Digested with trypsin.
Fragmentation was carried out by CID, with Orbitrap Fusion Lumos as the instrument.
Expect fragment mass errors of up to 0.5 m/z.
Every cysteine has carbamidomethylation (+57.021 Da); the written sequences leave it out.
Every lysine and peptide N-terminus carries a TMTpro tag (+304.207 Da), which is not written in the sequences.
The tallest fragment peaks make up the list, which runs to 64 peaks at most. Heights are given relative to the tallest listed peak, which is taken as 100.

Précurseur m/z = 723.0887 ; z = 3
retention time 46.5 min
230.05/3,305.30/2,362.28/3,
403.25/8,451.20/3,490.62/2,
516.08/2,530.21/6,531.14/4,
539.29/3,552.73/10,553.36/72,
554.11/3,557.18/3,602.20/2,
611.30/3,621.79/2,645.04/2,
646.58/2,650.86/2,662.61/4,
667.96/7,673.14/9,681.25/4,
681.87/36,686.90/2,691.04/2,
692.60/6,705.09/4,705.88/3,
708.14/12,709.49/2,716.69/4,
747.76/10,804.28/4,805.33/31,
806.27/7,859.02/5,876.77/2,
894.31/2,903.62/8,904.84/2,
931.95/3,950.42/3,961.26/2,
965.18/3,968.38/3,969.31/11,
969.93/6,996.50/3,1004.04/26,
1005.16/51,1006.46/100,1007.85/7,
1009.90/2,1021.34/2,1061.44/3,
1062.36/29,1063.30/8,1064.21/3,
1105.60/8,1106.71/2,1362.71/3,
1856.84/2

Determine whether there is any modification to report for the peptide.
Negative.

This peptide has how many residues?
11 residues.

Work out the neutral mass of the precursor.
2166.244 Da, from (m/z − 1.00728) × 3.

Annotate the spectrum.
y1 +K	451.20
y2 +C	611.30
y3 +P	708.14
y4 +P	805.33
y4^2	403.25
y6 +PC	1062.36
y7^2 +K	747.76
y8^2 +I	804.28
y10^2 +PT	903.62
b5	1105.60
b5^2	553.36
b7 +PC	1362.71
b7^2	681.87
b10^2 +PPC	859.02
y4 isotope	806.27
y6 isotope	1063.30
b5 isotope	1106.71

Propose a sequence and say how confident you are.
1. GPTIKPCPPCK, probability 0.99

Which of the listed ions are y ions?
y1, y2, y3, y4, y6, y7, y8 and y10.

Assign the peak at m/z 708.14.
The peak at m/z 708.14 is assigned to y3, which represents the last 3 residues (PCK), charge 1+.

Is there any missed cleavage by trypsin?
No missed cleavages.